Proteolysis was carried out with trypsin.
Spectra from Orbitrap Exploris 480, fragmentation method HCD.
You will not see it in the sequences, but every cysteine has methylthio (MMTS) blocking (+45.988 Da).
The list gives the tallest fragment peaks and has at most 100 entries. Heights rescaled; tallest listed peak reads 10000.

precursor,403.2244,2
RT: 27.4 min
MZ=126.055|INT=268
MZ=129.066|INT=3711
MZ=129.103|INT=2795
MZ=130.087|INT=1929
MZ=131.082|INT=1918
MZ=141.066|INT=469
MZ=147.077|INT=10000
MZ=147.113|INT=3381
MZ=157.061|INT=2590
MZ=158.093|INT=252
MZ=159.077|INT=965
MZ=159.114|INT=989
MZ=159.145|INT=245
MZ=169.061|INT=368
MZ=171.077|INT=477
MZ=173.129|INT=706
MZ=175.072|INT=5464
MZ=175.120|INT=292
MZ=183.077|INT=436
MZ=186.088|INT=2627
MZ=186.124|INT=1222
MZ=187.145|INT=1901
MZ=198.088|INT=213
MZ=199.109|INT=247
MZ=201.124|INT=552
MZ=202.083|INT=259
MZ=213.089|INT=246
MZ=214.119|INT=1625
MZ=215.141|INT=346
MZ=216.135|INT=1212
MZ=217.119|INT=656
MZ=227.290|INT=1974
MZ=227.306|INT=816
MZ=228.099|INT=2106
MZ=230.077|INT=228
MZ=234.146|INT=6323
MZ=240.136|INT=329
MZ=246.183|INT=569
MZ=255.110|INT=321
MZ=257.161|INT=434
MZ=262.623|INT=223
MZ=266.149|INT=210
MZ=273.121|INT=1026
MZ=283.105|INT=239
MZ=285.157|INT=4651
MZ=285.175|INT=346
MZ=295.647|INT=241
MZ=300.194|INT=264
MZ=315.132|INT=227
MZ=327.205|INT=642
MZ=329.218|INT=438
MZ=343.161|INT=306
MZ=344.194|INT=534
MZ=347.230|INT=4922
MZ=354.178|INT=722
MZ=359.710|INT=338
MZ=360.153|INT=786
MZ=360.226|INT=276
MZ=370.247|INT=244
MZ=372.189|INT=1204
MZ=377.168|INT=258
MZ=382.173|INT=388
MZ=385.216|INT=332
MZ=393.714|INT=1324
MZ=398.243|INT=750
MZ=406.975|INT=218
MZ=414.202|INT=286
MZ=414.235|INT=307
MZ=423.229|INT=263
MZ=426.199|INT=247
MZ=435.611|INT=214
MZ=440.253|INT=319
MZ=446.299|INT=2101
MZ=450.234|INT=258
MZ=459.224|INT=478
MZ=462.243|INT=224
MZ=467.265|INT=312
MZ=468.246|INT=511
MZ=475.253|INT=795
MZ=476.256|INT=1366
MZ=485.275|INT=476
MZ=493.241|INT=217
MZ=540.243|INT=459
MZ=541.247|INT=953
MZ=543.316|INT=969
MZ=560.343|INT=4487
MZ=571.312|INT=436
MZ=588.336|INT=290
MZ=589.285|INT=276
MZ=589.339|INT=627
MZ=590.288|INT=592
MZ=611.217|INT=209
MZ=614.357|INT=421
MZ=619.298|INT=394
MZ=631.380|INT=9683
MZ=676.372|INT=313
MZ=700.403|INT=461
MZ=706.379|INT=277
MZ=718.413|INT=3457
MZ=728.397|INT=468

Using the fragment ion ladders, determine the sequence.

The precursor ion at m/z 403.2244 carries charge 2+, so its neutral mass is 804.434 Da.

Take water plus a proton (19.018) as the start and read the y series from the C-terminus:
y1 147.113: +128.095 = K
y2 234.146: +87.033 = S
y3 347.230: +113.084 = L/I
y4 446.299: +99.069 = V
y5 560.343: +114.044 = N
y6 631.380: +71.037 = A
y7 718.413: +87.033 = S
MH+ - last y ion: 87.03 = S

b series (read from the N-terminus; start 1.007, a proton):
b2 175.072: +174.065 = possibly S + S
b4 360.153: +185.081 = a mass that would fit A + N, or G + Q
b5 459.224: +99.071 = V
Final b -> MH+ less water: 328.21 = a gap of unknown composition

The peptide that matches is SSANVLSK, with a calculated mass of 804.434 Da. Caveat: nothing in these steps tells L from I.

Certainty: 99%
Interpreted peaks: 147.113 is y(1) | 234.146 is y(2) | 347.230 is y(3) | 446.299 is y(4) | 560.343 is y(5) | 631.380 is y(6) | 718.413 is y(7) | 359.710 is y(7)²⁺ | 175.072 is b(2) | 360.153 is b(4) | 459.224 is b(5) | 129.103 is y(1)-H2O | 130.087 is y(1)-NH3 | 216.135 is y(2)-H2O | 217.119 is y(2)-NH3 | 329.218 is y(3)-H2O | 215.141 is y(4)-NH3²⁺ | 543.316 is y(5)-NH3 | 614.357 is y(6)-NH3 | 700.403 is y(7)-H2O | 157.061 is b(2)-H2O | 228.099 is b(3)-H2O | 147.077 is a(2) | 131.082 is internal SA-CO | 141.066 is internal SA-H2O | 158.093 is internal AN-CO | 159.077 is internal SA | 173.129 is internal LS-CO | 186.088 is internal AN | 186.124 is internal NV-CO | 201.124 is internal LS | 214.119 is internal NV | 255.110 is internal SAN-H2O | 273.121 is internal SAN | 285.157 is internal ANV | 300.194 is internal VLS | 327.205 is internal NVL | 372.189 is internal SANV | 398.243 is internal ANVL | 414.235 is internal NVLS